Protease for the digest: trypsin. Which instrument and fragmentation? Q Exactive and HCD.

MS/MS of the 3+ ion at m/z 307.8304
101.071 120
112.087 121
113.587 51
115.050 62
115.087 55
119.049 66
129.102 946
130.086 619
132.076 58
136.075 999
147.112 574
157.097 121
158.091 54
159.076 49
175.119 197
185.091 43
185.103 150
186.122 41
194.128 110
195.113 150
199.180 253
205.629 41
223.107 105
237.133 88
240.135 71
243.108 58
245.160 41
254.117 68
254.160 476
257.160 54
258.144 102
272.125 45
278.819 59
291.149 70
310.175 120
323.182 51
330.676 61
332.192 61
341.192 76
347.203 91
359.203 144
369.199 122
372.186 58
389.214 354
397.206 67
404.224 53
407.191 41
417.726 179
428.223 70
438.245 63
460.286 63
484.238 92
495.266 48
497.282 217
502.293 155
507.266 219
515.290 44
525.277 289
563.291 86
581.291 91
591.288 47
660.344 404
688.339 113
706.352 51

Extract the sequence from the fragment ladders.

Charge 3+ and m/z 307.8304 put the neutral mass of the precursor at 920.469 Da.

The y series goes from the C-terminus, and its starting value is water plus a proton (19.018):
y1 147.112: +128.094 = K
y2 310.175: +163.063 = Y
y3 397.206: +87.031 = S
y4 484.238: +87.032 = S
y5 581.291: +97.053 = P
Last y ion to whole peptide (MH+): 340.19 = a gap that this step does not resolve

From a start of one proton (1.007), the b ions read from the N-terminal end:
b2 185.091: +184.084 = possibly P + S (order not shown)
b3 341.192: +156.101 = R
b4 438.245: +97.053 = P
b5 525.277: +87.032 = S
MH+ - H2O - last b ion: 378.19 = a gap that this step does not resolve

These singly charged ions give only part of the sequence: [gap 184.084]RPSSYK.

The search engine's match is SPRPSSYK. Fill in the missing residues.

The gap of 184.084 is SP, calculated 184.085.
Calculated mass 920.472 Da; observed 920.469 Da.

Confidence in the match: 99%
What each peak is: imm(R-NH3) at 112.087, y1-H2O at 129.102, y1-NH3 at 130.086, imm(Y) at 136.075, y1 at 147.112, a2 at 157.097, b2 at 185.091, internal PR at 254.160, internal PSS at 272.125, y7^3 at 278.819, y5^2 at 291.149, y2 at 310.175, b3-H2O at 323.182, b3 at 341.192, y6^2 at 369.199, y3 at 397.206, y7^2 at 417.726, internal RPSS at 428.223, b4 at 438.245, y4 at 484.238, a5 at 497.282, b5-H2O at 507.266, b5 at 525.277, y5 at 581.291, internal PRPSSY at 688.339